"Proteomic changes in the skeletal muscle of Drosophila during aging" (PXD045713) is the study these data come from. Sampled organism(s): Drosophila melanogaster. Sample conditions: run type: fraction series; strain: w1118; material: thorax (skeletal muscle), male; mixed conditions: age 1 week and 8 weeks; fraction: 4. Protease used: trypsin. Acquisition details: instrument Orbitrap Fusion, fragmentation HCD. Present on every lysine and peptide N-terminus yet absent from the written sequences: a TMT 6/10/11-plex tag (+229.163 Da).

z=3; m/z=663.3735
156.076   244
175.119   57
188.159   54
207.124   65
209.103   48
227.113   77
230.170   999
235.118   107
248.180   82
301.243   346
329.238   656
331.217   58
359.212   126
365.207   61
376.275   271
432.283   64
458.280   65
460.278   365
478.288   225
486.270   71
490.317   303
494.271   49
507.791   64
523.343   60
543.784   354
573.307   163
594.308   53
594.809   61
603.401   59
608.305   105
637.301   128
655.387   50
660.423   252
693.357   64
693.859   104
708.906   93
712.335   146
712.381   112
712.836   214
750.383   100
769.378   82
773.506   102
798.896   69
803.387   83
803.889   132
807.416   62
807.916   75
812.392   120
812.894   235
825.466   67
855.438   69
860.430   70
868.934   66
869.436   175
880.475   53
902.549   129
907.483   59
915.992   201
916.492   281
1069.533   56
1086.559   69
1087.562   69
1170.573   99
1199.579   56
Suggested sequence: EVDRLEDELGINK - almost certain
Modified residues: only the fixed ones
Calculated mass: 1987.0992 Da
Source protein: Isoform Embryonic of Tropomyosin-2 (Tm2, P09491-2)
Protein positions: 252-264
Precursor neutral mass: 1987.099 Da
Order not shown by the fragments: L5-E6
What each peak is: 230.170 -> tag ion; 331.217 -> a1+; 359.212 -> b1+; 365.207 -> b4++; 376.275 -> y1+; 458.280 -> b2+; 486.270 -> b6++; 490.317 -> y2+; 543.784 -> b7++; 573.307 -> b3+; 603.401 -> y3+; 608.305 -> b8++; 660.423 -> y4+; 693.357 -> b10++; 693.859 -> b10++ M+1; 712.381 -> b4-NH3+; 773.506 -> y5+; 825.466 -> b5-NH3+; 902.549 -> y6+; 1069.533 -> b7-NH3+; 1086.559 -> b7+; 1087.562 -> b7+ M+1